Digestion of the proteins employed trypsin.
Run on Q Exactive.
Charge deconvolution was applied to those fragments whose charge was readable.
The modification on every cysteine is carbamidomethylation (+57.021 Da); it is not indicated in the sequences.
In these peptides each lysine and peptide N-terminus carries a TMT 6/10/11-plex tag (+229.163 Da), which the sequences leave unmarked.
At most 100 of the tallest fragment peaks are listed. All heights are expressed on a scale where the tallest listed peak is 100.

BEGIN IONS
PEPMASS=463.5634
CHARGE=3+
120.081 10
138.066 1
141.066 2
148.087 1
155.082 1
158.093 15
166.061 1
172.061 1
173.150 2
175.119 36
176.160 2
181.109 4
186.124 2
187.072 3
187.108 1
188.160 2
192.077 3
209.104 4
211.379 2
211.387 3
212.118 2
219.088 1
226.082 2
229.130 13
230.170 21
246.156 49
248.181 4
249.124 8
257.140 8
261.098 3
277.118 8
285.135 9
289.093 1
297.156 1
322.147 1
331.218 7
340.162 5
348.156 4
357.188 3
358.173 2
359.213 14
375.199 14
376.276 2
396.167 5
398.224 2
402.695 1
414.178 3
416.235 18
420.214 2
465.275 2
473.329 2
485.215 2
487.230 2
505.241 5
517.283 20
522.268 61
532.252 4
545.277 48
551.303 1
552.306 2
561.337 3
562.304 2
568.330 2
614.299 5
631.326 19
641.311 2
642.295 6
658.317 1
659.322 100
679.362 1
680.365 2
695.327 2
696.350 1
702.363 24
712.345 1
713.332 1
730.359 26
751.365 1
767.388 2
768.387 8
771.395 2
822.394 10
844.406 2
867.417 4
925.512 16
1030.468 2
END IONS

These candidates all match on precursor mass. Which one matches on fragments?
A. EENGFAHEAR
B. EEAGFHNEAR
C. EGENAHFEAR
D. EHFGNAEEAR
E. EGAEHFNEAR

Option C.

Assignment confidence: near certain, 99%
Identified fragments:
* 659.322 = b4
* 522.268 = y4
* 246.156 = y2
* 545.277 = b3
* 175.119 = y1
* 730.359 = b5
* 702.363 = a5
* 230.170 = tag ion
* 517.283 = a3
* 631.326 = a4
* 416.235 = b2
* 158.093 = y1-NH3
* 375.199 = y3
* 359.213 = b1
* 229.130 = y2-NH3
* 120.081 = immonium F
* 285.135 = int HF
* 277.118 = int FE
* 257.140 = int HF-CO
* 249.124 = int FE-CO
* 331.218 = a1
* 642.295 = b4-NH3
* 396.167 = int HFE-H2O
* 505.241 = y4-NH3
* 209.104 = int AH
* 181.109 = int AH-CO
* 348.156 = int FEA
* 867.417 = b6
* 357.188 = y3-H2O
* 414.178 = int HFE
* 187.072 = int GE
* 398.224 = b2-H2O
* 358.173 = y3-NH3
* 487.230 = y8^2
* 1030.468 = y9
* 641.311 = b4-H2O
* 844.406 = y7
* 485.215 = int AHFE
* 712.345 = b5-H2O
* 713.332 = b5-NH3